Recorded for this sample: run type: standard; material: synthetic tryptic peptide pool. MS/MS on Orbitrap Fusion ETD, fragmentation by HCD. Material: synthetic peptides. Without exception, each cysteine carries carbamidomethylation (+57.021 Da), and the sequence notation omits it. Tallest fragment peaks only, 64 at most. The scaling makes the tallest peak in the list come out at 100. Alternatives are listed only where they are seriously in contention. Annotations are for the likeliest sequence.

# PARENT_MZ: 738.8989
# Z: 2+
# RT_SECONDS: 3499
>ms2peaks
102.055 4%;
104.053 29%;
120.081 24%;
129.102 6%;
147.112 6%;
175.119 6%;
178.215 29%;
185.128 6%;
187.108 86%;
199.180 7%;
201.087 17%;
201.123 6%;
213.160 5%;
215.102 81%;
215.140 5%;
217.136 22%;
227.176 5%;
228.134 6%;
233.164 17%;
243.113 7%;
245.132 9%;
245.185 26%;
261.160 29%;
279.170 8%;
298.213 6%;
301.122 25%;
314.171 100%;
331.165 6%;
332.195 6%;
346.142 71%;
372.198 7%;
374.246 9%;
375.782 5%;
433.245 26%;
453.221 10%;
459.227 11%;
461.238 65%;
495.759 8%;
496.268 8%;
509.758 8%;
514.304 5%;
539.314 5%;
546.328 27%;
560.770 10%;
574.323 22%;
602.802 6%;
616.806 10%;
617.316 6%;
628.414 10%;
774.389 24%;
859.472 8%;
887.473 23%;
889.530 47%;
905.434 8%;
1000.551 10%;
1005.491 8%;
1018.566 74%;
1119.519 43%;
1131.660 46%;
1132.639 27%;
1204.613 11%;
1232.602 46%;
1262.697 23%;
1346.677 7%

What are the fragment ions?
  102.055 Imm-E
  104.053 Imm-M
  120.081 Imm-F
  187.108 a2
  215.102 b2
  217.136 internal ML-CO
  227.176 y2-H2O
  228.134 internal NL
  245.132 internal ML
  245.185 y2
  346.142 b3
  459.227 b4
  616.806 b10 2+
  617.316 b10 2+ M+1
  628.414 y5
  889.530 y7
  1000.551 y8-H2O
  1005.491 b8
  1018.566 y8
  1119.519 b9
  1131.660 y9
  1204.613 a10
  1232.602 b10
  1262.697 y10

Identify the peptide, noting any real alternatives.
DVMLENFRNLLL - 99%

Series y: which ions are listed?
y2, y5, y7, y8, y9 and y10.

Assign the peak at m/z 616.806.
mz=616.806; ion=b10 2+; description=the first 10 residues (DVMLENFRNL), charge 2+